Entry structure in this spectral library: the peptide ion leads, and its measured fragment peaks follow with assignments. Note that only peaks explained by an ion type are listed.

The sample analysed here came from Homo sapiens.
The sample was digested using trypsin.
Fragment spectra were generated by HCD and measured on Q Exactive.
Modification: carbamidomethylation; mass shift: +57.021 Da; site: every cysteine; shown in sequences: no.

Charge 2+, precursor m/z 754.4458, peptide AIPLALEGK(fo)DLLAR
157.135 Th, 0.35 "a2"
175.120 Th, 0.17 "y1"
183.149 Th, 1.00 "IP-CO internal"
185.129 Th, 0.18 "b2"
211.144 Th, 0.78 "IP internal"
246.157 Th, 0.15 "y2"
282.181 Th, 0.92 "b3"
359.243 Th, 0.05 "y3"
367.270 Th, 0.14 "a4"
395.265 Th, 0.08 "b4"
438.311 Th, 0.05 "a5"
466.305 Th, 0.05 "b5"
472.326 Th, 0.30 "y4"
524.307 Th, 0.05 "PLALE internal"
587.350 Th, 0.16 "y5"
662.379 Th, 0.11 "y12^2+"
743.448 Th, 0.06 "y6"
800.465 Th, 0.70 "y7"
911.494 Th, 0.07 "y8-H2O"
929.504 Th, 0.56 "y8"
1042.586 Th, 0.39 "y9"
1113.628 Th, 0.54 "y10"
1226.690 Th, 0.10 "y11"
1323.760 Th, 0.07 "y12"
Chance of being right: 90%